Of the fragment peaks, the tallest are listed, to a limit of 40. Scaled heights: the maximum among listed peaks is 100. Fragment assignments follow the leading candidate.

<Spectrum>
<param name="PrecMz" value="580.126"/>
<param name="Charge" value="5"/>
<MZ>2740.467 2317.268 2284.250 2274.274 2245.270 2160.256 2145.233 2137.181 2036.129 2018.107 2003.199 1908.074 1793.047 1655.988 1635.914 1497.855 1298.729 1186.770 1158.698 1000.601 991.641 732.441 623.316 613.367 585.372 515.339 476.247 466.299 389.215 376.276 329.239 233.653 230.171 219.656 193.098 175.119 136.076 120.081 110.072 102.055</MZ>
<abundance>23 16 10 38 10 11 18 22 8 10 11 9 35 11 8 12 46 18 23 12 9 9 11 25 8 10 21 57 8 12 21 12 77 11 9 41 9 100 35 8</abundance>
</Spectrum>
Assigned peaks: 120.081 -> imm. F; 230.171 -> whole tag; 466.299 -> b2; 1298.729 -> y9; 175.119 -> y1; 110.072 -> imm. H; 1793.047 -> y11; 613.367 -> b3; 2137.181 -> y14; 329.239 -> b1; 1000.601 -> y6; 233.653 -> b2^2+; 1655.988 -> y10; 2284.250 -> y15; 2018.107 -> y13-H2O; 1908.074 -> y12; 2036.129 -> y13; 585.372 -> a3; 102.055 -> imm. E
Candidates, best first:
1) (+229.16)-VHFFTQDHK(+229.16)PSNPLEK(+229.16)ER, 0.99
Modifications: a TMT 6/10/11-plex tag on the N-terminus, a TMT 6/10/11-plex tag on K9 and a TMT 6/10/11-plex tag on K16
Formula: C123[13C]12H209N32[15N]3O35
Calculated mass: 2895.5964 Da
Backbone bonds with an ion: 11 of 17
Protein's organism: Homo sapiens
Residues the ladder does not order: P10-N12, P13-E17

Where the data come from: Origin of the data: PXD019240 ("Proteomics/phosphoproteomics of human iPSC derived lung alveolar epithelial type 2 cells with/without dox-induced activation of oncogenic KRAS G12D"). In terms of species, the sample is from Homo sapiens. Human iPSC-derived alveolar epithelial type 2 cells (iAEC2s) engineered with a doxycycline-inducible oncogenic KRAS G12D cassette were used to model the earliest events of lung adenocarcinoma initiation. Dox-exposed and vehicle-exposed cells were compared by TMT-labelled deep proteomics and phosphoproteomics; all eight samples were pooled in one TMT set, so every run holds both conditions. The sample: strain: iPSC line with NKX2-1 GFP and SFTPC tdTomato reporters; material: iPSC-derived alveolar epithelial type 2 cells; genotype: doxycycline-inducible KRAS G12D in AAVS1; extract: whole proteome; tmt mix: doxycycline vs vehicle. Cleavage enzyme: trypsin. Spectra from Q Exactive HF-X. These are deconvoluted peaks, so an ion of higher charge, the precursor included, can appear at its 1+ m/z.